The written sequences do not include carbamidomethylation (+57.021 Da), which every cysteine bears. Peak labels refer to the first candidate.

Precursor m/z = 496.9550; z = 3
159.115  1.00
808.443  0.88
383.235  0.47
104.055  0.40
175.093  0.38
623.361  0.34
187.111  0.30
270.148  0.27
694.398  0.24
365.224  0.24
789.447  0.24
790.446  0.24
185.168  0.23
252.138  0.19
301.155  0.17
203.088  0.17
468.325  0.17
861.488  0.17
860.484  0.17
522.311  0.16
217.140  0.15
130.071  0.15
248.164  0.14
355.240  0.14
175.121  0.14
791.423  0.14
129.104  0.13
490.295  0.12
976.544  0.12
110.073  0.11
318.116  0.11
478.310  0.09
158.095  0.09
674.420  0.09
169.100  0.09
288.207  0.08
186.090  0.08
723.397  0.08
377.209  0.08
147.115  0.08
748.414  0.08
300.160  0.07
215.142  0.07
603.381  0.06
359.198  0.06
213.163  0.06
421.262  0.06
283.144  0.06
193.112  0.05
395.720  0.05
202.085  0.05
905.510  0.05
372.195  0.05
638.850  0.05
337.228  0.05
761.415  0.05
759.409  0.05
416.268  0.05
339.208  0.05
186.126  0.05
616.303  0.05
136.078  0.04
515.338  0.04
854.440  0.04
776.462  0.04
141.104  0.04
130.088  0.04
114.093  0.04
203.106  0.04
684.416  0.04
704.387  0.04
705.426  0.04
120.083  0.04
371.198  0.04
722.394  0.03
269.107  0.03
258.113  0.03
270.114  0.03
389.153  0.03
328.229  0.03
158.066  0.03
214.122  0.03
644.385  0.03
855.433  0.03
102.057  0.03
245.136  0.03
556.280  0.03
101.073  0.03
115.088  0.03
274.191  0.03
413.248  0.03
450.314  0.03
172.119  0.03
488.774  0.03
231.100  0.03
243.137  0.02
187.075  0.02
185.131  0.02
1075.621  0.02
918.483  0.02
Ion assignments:
147.115 → y1 +K
705.426 → y6
776.462 → y7 +A
905.510 → y8 +E
976.544 → y9 +A
488.774 → y9^2
1075.621 → y10 +V
638.850 → y12^2 +NS
213.163 → b2 +LV
129.104 → y1-18
130.088 → y1-17
185.168 → a2
102.057 → imm. E
Ranked matches:
#1 LVNSVAEATELSKK: 90%
Modifications: none
Molecular formula: C64H113N17O23
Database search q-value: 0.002
Protein: HU family DNA-binding protein (hbs, A0A1D2JWY2)
Protein positions: 7-20
Protein's organism: Brochothrix thermosphacta
Termini: one end was not made by the enzyme
Order taken from the database: L1-V2, N3-S4, T9-K13

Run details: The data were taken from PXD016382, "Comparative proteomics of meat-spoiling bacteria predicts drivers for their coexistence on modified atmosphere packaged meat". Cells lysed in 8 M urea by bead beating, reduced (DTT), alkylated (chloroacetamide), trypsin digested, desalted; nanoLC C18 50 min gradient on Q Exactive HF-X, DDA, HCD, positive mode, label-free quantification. The sample: material: bacterial cells; medium: meat simulation medium; time: exponential growth phase. Proteolysis was carried out with trypsin. Instrument = Q Exactive HF-X; fragmentation = HCD.